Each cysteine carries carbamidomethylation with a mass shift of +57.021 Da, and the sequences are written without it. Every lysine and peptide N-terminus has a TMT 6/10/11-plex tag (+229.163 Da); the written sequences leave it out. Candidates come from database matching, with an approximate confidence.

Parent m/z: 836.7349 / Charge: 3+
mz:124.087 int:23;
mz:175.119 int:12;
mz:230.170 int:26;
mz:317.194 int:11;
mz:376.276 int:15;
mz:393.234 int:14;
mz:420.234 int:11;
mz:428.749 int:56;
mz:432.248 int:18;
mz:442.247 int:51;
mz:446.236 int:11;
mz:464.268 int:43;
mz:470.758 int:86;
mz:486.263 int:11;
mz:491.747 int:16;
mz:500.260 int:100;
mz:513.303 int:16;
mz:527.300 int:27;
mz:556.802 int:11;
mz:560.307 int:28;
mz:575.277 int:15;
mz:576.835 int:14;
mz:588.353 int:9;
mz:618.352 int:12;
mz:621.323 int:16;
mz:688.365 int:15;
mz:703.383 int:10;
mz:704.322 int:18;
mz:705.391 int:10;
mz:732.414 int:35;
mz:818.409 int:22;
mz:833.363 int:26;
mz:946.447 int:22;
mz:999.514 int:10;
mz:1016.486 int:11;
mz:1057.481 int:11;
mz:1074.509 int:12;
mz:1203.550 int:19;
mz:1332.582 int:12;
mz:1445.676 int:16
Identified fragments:
175.12 → y1
317.19 → y3
446.24 → y4
575.28 → y5
704.32 → y6
833.36 → y7
946.45 → y8
1074.51 → y9
1203.55 → y10
1332.58 → y11
1445.68 → y12
432.25 → b2
560.31 → b3
688.37 → b4
1057.48 → y9-17
999.51 → b7-64
230.17 → tag ion
Likeliest peptide: MAQQM[+15.9949]LDLEEQLEEEEAAR
Confidence in the match: near certain, 99%
Mods: oxidation on M5
Molecular formula: C100[13C]4H171N26[15N]O40S2
Precursor error: +4.2 ppm
Explained intensity: 31%
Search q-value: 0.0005
Organism: Homo sapiens
Order not shown by the fragments: M1-A2, M5-D7

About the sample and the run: The sample comes from Homo sapiens. The sample: material: lung tissue; clinical group: never-smoker lung adenocarcinoma without EGFR or ALK alteration; extract: tryptic peptides, high-pH reversed-phase fraction, global proteome; fraction: 8. The digest was prepared with trypsin. Instrument used: Q Exactive. Fragmentation used: HCD.